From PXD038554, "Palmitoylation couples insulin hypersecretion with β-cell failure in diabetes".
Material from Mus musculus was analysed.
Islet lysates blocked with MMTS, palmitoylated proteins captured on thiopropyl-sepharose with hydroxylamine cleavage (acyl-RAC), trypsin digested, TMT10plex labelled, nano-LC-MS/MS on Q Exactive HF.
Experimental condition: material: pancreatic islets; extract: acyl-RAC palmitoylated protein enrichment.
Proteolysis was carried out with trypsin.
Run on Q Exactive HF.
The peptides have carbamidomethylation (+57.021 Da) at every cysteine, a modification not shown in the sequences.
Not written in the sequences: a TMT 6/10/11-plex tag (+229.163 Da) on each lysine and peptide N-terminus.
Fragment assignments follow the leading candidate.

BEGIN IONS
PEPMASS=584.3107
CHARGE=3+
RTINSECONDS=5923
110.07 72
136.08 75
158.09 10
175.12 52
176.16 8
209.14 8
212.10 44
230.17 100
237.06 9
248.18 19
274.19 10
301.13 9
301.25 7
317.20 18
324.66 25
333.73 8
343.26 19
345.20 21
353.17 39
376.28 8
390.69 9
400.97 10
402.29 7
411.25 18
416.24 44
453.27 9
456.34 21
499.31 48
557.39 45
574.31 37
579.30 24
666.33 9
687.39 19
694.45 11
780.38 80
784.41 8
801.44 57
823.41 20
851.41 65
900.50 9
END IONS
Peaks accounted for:
175.12 y1
274.19 y2
411.25 y3
574.31 y4
687.39 y5
801.44 y6
900.50 y7
345.20 b1
416.24 b2
579.30 b3
666.33 b4
780.38 b6
851.41 b7
158.09 y1-NH3
784.41 y6-NH3
317.20 a1
823.41 a7
301.13 internal YH
110.07 immonium H
136.08 immonium Y
230.17 whole tag
Potential peptides:
- DAYSGGAVNLYHVR - 99%
Calculated mass: 1749.9001 Da
Bond coverage: 12 of 13
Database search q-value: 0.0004
Protein match: Proteasome subunit beta type-5 (Psmb5, O55234)
Measured neutral mass: 1749.910 Da
Residues whose order the peaks leave open: none